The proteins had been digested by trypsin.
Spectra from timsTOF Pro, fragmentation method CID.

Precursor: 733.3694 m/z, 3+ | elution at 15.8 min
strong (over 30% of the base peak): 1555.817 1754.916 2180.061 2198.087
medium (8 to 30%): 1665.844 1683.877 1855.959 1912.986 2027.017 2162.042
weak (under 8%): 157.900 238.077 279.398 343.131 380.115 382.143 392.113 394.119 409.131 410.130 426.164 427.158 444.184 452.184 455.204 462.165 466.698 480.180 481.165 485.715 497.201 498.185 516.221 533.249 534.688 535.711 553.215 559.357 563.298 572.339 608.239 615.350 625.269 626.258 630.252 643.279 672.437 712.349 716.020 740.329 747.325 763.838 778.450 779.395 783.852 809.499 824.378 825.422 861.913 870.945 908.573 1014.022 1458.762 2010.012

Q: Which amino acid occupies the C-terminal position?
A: Arginine, symbol R.

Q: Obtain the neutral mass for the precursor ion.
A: In daltons, 2197.086, from (m/z − 1.00728) × 3.

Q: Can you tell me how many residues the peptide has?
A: 21 residues in total.

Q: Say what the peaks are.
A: 343.131 is b4; 427.158 is b5-NH3; 444.184 is b5; 498.185 is b6-NH3; 559.357 is y5; 615.350 is y11²⁺; 625.269 is b7-H2O; 626.258 is b7-NH3; 643.279 is b7; 672.437 is y6; 740.329 is b8; 763.838 is b15²⁺; 809.499 is y7; 908.573 is y8; 1014.022 is y19²⁺; 1458.762 is y13; 1555.817 is y14; 1665.844 is y15-H2O; 1683.877 is y15; 1754.916 is y16; 1855.959 is y17; 1912.986 is y18; 2010.012 is y19-NH3; 2027.017 is y19; 2198.087 is parent

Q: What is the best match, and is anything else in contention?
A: GNNGTAQPNDSSFVHLVTALR, probability 99%

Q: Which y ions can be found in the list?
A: y5, y6, y7, y8, y11, y13, y14, y15, y16, y17, y18 and y19.

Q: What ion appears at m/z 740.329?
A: The peak at m/z 740.329 is the ion b8, which here means the first 8 residues (GNNGTAQP), charge 1+.

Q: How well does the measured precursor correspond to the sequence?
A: m/z (calc) = 733.3698; error = -0.6 ppm.